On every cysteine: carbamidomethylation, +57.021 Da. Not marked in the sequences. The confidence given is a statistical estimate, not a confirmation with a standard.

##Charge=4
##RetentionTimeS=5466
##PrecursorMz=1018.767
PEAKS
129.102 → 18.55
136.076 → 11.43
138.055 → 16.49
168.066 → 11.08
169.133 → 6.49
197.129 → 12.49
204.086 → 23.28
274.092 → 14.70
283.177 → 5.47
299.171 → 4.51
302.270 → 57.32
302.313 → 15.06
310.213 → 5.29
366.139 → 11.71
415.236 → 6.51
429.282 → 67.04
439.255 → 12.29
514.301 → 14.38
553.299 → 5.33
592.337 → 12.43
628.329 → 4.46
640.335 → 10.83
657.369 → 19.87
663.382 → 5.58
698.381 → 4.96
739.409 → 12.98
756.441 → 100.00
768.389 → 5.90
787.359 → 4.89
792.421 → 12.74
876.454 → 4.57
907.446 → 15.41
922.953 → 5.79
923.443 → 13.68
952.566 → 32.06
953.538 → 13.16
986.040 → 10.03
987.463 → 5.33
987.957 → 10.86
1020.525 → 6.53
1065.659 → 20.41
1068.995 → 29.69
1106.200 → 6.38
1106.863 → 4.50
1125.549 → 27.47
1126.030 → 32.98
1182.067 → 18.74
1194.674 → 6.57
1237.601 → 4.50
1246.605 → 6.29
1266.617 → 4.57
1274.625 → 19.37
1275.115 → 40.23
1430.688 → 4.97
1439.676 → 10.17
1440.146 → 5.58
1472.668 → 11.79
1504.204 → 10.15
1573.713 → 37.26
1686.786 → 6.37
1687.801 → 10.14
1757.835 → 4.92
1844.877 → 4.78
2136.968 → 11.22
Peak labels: y4 429.28; y5 +Y 592.34; y6 +A 663.38; y7 +E 792.42; y8 +D 907.45; y9 +L 1020.53; y12 +CEY 1472.67; y13 +T 1573.71; y13^2+ 787.36; y14 +I 1686.79; y15 +A 1757.84; y16 +S 1844.88; y16^2+ 922.95; y17^2+ +E 987.46; y18 +Y 2136.97; y18^2+ 1069.00; y19^2+ +I 1125.55; y20^2+ +L 1182.07; y21^2+ +Q[+0.9840] 1246.61; y22^2+ +G 1275.12; y25^2+ +NSQ 1439.68; y26^2+ +E 1504.20; y29^3+ +PVL 1106.20; b6 657.37; b7 +V 756.44; b9 +PV 952.57; b10 +L 1065.66; b11 +E 1194.67; b13^2+ +NS 698.38; y1-H2O 129.10; y21-H2O^2+ 1237.60; y22-NH3^2+ 1266.62; y25-H2O^2+ 1430.69; b6-NH3 640.34; b7-NH3 739.41; VP-CO internal 169.13; VP internal 197.13; PGK internal 283.18; LVP internal 310.21; PFGL internal 415.24; PVLE internal 439.26; PFGLV internal 514.30; PVLEN internal 553.30; Imm-Y 136.08; y17^2+ iso1 987.96; y14 iso1 1687.80
Rank 1: KNPFGLVPVLENSQGQ[+0.9840]LIYESAITCEYLDEAYPGKK
Conf.: weak, 50%
Lower-ranked matches: KNPFGLVPVLENSQGQLIYESAITCEYLDEAYPGKK picked at isotope +1 [very weak, 30%]; KNPFGLVPVLENSQ[+0.9840]GQLIYESAITCEYLDEAYPGKK [very weak, 10%]; KNPFGLVPVLEN[+0.9840]SQGQLIYESAITCEYLDEAYPGKK [very weak, 5%]
From protein: Glutathione S-transferase omega-1 (GSTO1, P78417); Protein positions: 66-101; Species: Homo sapiens; Precursor neutral mass: 4071.039 Da

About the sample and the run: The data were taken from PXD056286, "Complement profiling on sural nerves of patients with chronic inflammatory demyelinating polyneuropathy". Origin (species): Homo sapiens. Experimental condition: material: sural nerve. Peptides were generated by digestion with trypsin. Note that the data were acquired on Q Exactive HF with HCD fragmentation.